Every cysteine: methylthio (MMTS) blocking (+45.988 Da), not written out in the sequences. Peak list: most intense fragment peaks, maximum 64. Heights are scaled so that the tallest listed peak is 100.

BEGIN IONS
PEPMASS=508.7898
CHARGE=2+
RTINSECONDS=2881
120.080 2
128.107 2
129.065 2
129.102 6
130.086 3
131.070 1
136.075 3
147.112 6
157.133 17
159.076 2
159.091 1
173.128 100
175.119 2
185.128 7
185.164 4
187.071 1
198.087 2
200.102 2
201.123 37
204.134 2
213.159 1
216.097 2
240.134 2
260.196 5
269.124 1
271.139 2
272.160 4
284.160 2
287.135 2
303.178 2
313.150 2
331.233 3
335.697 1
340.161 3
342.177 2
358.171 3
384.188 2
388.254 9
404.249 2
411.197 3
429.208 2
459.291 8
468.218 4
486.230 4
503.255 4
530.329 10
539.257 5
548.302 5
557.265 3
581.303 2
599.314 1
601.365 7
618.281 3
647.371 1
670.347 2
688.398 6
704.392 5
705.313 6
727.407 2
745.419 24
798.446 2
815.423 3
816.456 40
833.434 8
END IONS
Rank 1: SLAGSAAAGALK
ID confidence: 99%
Calculated monoisotopic mass: 1015.5662 Da | Matched intensity: 70% | Bonds covered: 10 of 11 | Source protein: J domain-containing protein (MARPO_0030s0106, A0A2R6X8E2) | Species: Marchantia polymorpha | Observed mass: 1015.565 Da | Order not shown by the fragments: S1-L2
Fragment matches:
- 147.112: y1
- 260.196: y2
- 331.233: y3
- 388.254: y4
- 459.291: y5
- 530.329: y6
- 601.365: y7
- 688.398: y8
- 745.419: y9
- 816.456: y10
- 201.123: b2
- 272.160: b3
- 129.102: y1-H2O
- 130.086: y1-NH3
- 335.697: y8-H2O(2+)
- 727.407: y9-H2O
- 798.446: y10-H2O
- 173.128: a2
- 129.065: internal-AG
- 159.076: internal-SA
- 198.087: internal-AGS-H2O
- 200.102: internal-AAG
- 216.097: internal-AGS
- 271.139: internal-AAAG
- 287.135: internal-AGSA
Likely interfering peptide: AIEGVGSSLGK, 2+, precursor 509.28. Ions: b2 185.128, y2 204.134, y4 404.249, y6 548.302, y7 647.371, y8 704.392, y9 833.434

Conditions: In terms of species, the sample is from Marchantia polymorpha. Digested with trypsin. Acquisition: HCD on Orbitrap Exploris 480.